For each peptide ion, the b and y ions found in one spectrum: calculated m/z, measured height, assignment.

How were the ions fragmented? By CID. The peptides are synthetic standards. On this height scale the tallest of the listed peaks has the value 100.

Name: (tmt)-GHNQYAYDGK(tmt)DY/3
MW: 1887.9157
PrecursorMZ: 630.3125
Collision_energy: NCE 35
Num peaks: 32
212.629 1 b_2++
269.650 5 b_3++
287.192 1 b_1
297.108 1 y_2
327.687 1 y_3++
333.680 35 b_4++
356.197 1 y_4++
413.711 4 y_5++
415.211 72 b_5++
424.251 9 b_2
450.730 100 b_6++
495.243 10 y_6++
530.761 7 y_7++
532.262 62 b_7++
538.294 11 b_3
589.775 54 b_8++
612.293 25 y_8++
618.286 8 b_9++
654.366 5 y_3
666.352 8 b_4
711.387 30 y_4
733.344 3 y_10++
796.915 2 b_10++
801.873 2 y_11++
826.414 40 y_5
829.415 6 b_5
854.428 1 b_11++
900.453 9 b_6
989.478 32 y_6
1060.515 16 y_7
1063.516 2 b_7
1223.578 5 y_8

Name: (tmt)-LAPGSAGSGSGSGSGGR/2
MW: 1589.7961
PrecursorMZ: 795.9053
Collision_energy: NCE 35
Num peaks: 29
343.254 30 b_1
376.194 2 y_4
414.291 46 b_2
433.215 2 y_5
511.344 2 b_3
568.366 3 b_4
577.269 2 y_7
589.263 5 y_15++
624.782 5 y_16++
655.398 4 b_5
664.301 2 y_8
721.322 6 y_9
726.435 5 b_6
783.456 5 b_7
808.354 3 y_10
865.376 9 y_11
870.488 4 b_8
927.510 2 b_9
936.413 5 y_12
1014.542 4 b_10
1023.445 4 y_13
1071.563 2 b_11
1080.466 6 y_14
1158.595 1 b_12
1177.519 100 y_15
1215.617 2 b_13
1248.556 32 y_16
1302.649 1 b_14
1416.692 3 b_16

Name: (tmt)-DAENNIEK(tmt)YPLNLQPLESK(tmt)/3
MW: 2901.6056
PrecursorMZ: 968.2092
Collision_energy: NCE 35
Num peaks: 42
345.197 5 b_1
376.276 4 y_1
401.747 1 y_5++
416.234 2 b_2
463.308 14 y_2
545.277 6 b_3
592.350 7 y_3
659.320 3 b_4
684.408 2 y_10++
686.877 27 b_8++
705.434 4 y_4
768.409 44 b_9++
773.363 6 b_5
802.487 90 y_5
816.935 9 b_10++
873.477 13 b_11++
886.447 7 b_6
930.546 51 y_6
944.569 7 y_12++
987.041 34 b_13++
1009.090 8 y_13++
1015.489 12 b_7
1043.630 13 y_7
1051.070 100 b_14++
1065.632 4 y_14++
1099.597 1 b_15++
1122.654 3 y_15++
1156.139 2 b_16++
1157.673 11 y_8
1179.675 8 y_16++
1220.660 11 b_17++
1244.197 3 y_17++
1264.176 2 b_18++
1270.757 4 y_9
1279.715 12 y_18++
1367.810 31 y_10
1372.747 20 b_8
1530.873 5 y_11
1535.811 13 b_9
1745.947 1 b_11
1859.990 1 b_12
1973.074 1 b_13

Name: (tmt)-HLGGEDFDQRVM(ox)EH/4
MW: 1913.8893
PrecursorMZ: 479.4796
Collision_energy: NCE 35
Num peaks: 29
156.077 3 y_1
229.780 1 y_5+++
240.660 2 b_2++
269.171 6 b_3++
297.682 2 b_4++
362.203 6 b_5++
367.229 20 b_1
408.195 57 y_6++
419.716 22 b_6++
460.195 2 y_11+++
465.709 3 y_7++
493.251 4 b_7++
495.255 2 b_11+++
516.896 8 y_13+++
531.223 1 y_4
537.335 4 b_3
539.243 11 y_8++
544.266 5 b_12+++
550.764 100 b_8++
587.281 8 b_13+++
594.356 2 b_4
596.756 7 y_9++
661.278 3 y_10++
687.324 2 y_5
689.788 12 y_11++
718.299 19 y_12++
723.399 2 b_5
742.378 2 b_11++
774.841 2 y_13++

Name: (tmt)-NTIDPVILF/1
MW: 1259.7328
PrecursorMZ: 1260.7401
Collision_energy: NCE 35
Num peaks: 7
445.261 6 b_2
558.345 8 b_3
673.372 100 b_4
770.425 2 b_5
869.493 15 b_6
982.577 21 b_7
1095.661 15 b_8

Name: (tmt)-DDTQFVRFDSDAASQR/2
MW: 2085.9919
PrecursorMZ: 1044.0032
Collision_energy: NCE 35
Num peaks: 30
345.197 3 b_1
390.210 1 y_3
460.224 10 b_2
461.247 3 y_4
532.284 73 y_5
647.311 2 y_6
677.335 5 b_9++
689.330 3 b_4
734.343 53 y_7
763.871 1 y_13++
778.365 8 b_11++
814.395 100 y_14++
836.399 4 b_5
849.370 7 y_8
871.908 96 y_15++
892.918 1 b_14++
935.467 4 b_6
956.947 9 b_15++
996.438 10 y_9
1091.568 4 b_7
1152.539 1 y_10
1238.637 3 b_8
1353.664 54 b_9
1398.676 1 y_12
1440.696 2 b_10
1555.723 45 b_11
1627.782 5 y_14
1697.797 2 b_13
1742.809 3 y_15
1912.887 3 b_15

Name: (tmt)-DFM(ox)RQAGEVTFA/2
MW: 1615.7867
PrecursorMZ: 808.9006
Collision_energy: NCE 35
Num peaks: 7
345.197 29 b_1
590.785 29 b_8++
636.806 14 y_11++
640.319 29 b_9++
690.843 71 b_10++
764.377 100 b_11++
1272.604 14 y_11

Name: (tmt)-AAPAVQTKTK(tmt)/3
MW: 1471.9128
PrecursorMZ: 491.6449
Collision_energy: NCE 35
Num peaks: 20
301.207 2 b_1
303.213 7 y_3++
353.737 7 y_4++
372.244 8 b_2
376.276 43 y_1
417.766 8 y_5++
467.300 6 y_6++
469.297 20 b_3
477.323 100 y_2
498.806 3 b_8++
540.334 48 b_4
549.329 10 b_9++
551.345 2 y_8++
586.864 5 y_9++
605.418 20 y_3
639.403 39 b_5
706.466 23 y_4
767.461 24 b_6
834.525 2 y_5
868.509 18 b_7

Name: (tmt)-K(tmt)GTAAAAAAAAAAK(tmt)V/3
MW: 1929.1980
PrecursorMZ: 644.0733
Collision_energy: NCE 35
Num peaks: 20
408.771 2 b_4++
444.289 7 b_5++
475.344 20 y_2
479.808 15 b_6++
515.326 20 b_7++
546.381 30 y_3
550.845 37 b_8++
586.364 93 b_9++
587.428 8 b_1
617.418 32 y_4
621.882 100 b_10++
657.401 65 b_11++
688.456 28 y_5
692.919 62 b_12++
728.438 37 b_13++
759.493 20 y_6
830.530 10 y_7
887.571 5 b_5
901.567 5 y_8
972.604 3 y_9

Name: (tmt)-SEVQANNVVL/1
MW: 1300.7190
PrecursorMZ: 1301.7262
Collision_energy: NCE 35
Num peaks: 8
446.245 6 b_2
545.313 6 b_3
673.372 15 b_4
744.409 13 b_5
858.452 13 b_6
972.495 38 b_7
1071.563 92 b_8
1170.632 100 b_9

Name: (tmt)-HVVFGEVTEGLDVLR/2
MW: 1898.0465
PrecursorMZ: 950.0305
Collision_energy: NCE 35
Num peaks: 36
367.229 59 b_1
387.271 46 y_3
451.751 2 y_8++
466.298 74 b_2
499.287 4 b_7++
502.298 24 y_4
549.811 15 b_8++
565.366 67 b_3
615.382 4 y_5
642.843 17 b_10++
667.851 2 y_12++
672.404 72 y_6
699.385 13 b_11++
712.434 46 b_4
717.385 2 y_13++
756.898 19 b_12++
769.456 9 b_5
801.446 11 y_7
806.433 11 b_13++
862.975 9 b_14++
898.498 48 b_6
902.494 28 y_8
997.567 28 b_7
1001.563 39 y_9
1098.615 11 b_8
1130.605 17 y_10
1187.627 78 y_11
1227.657 37 b_9
1284.679 6 b_10
1334.695 87 y_12
1397.763 19 b_11
1433.763 100 y_13
1512.790 44 b_12
1532.832 61 y_14
1611.858 7 b_13
1724.942 7 b_14

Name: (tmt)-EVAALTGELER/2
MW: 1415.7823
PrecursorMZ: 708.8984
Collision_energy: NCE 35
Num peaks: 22
304.162 3 y_2
359.213 77 b_1
417.246 50 y_3
444.743 1 y_8++
458.281 59 b_2
480.261 1 y_9++
529.318 61 b_3
529.796 13 y_10++
546.288 5 y_4
600.355 93 b_4
603.310 25 y_5
704.357 9 y_6
713.440 37 b_5
814.487 41 b_6
817.441 32 y_7
871.509 17 b_7
888.479 54 y_8
959.516 93 y_9
1000.551 100 b_8
1058.584 81 y_10
1113.635 23 b_9
1242.678 50 b_10

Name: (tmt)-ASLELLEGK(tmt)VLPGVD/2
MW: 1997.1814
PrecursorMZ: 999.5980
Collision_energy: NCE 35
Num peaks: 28
387.187 4 y_4
388.239 2 b_2
500.271 2 y_5
501.323 2 b_3
628.377 1 y_10++
630.366 5 b_4
700.432 14 b_9++
743.450 5 b_5
749.966 47 b_10++
805.982 4 y_13++
806.508 100 b_11++
849.498 1 y_14++
855.034 3 b_12++
856.534 5 b_6
883.545 17 b_13++
933.079 26 b_14++
956.598 3 y_7
985.577 5 b_7
1013.619 4 y_8
1042.598 2 b_8
1142.662 2 y_9
1255.746 2 y_10
1368.830 2 y_11
1399.856 2 b_9
1497.873 1 y_12
1498.925 4 b_10
1610.957 1 y_13
1612.009 9 b_11

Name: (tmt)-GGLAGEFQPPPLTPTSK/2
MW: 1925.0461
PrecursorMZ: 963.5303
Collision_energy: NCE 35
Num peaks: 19
344.213 3 b_2
432.245 21 y_4
457.297 6 b_3
528.334 8 b_4
533.293 8 y_5
585.356 4 b_5
714.398 21 b_6
743.430 8 y_7
791.927 1 y_15++
840.483 12 y_8
861.467 18 b_7
937.535 60 y_9
989.525 100 b_8
1086.578 8 b_9
1183.631 1 b_10
1212.662 3 y_11
1393.768 4 b_12
1398.726 1 y_13
1494.815 6 b_13